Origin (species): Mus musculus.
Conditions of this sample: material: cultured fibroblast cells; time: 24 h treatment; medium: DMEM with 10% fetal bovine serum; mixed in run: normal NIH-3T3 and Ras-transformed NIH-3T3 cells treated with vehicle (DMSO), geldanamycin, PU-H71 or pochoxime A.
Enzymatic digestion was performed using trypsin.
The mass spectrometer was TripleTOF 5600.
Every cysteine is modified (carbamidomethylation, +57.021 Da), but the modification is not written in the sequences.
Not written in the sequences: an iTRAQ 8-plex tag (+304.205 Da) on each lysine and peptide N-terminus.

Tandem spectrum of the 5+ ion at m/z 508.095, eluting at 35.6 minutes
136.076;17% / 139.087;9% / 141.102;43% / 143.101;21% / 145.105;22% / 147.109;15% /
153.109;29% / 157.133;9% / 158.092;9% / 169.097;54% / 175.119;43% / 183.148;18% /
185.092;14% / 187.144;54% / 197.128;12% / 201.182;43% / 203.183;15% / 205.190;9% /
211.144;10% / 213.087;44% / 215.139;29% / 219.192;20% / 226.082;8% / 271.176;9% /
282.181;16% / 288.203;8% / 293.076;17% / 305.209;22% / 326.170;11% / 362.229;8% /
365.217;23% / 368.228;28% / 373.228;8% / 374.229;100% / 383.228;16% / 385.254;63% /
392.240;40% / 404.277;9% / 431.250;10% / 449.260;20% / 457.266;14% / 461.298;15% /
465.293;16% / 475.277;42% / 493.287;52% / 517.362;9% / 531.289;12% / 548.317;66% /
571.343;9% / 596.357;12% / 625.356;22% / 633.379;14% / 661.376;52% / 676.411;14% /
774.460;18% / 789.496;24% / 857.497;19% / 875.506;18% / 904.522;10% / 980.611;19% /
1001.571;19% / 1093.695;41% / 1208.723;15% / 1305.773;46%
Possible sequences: {"STPAITLENPDIKYPLR": 0.99}
Mods: only the fixed ones | Elemental formula: C101[13C]14H190N28[15N]2O33 | Theoretical neutral mass: 2535.4522 Da | Intensity explained: 65% | Backbone bonds with an ion: 13 of 16 | From protein: NADH-cytochrome b5 reductase 3 (Cyb5r3, Q9DCN2) | Species: Mus musculus | Observed mass: 2535.439 Da | Residues whose order the peaks leave open: P3-A4, L7-N9
Matched peaks:
| m/z | ion |
|---|---|
| 136.076 | Y immonium |
| 141.102 | internal-PA-CO |
| 158.092 | y1-NH3 |
| 169.097 | internal-PA |
| 175.119 | y1 |
| 183.148 | internal-PL-CO |
| 185.092 | internal-PD-CO |
| 187.144 | internal-IT-CO |
| 197.128 | internal-IT-H2O |
| 211.144 | internal-PL |
| 213.087 | internal-PD |
| 215.139 | internal-IT |
| 271.176 | y2-NH3 |
| 282.181 | internal-PAI |
| 288.203 | y2 |
| 305.209 | tag ion |
| 326.170 | internal-PDI |
| 368.228 | y3-NH3 |
| 383.228 | internal-TPAI |
| 385.254 | y3 |
| 392.240 | b1 |
| 465.293 | a2 |
| 475.277 | b2-H2O |
| 493.287 | b2 |
| 531.289 | y4-NH3 |
| 548.317 | y4 |
| 596.357 | y7-NH3(2+) |
| 633.379 | a4 |
| 661.376 | b4 |
| 774.460 | b5 |
| 857.497 | b6-H2O |
| 875.506 | b6 |
| 980.611 | y5 |
| 1093.695 | y6 |
| 1208.723 | y7 |
| 1305.773 | y8 |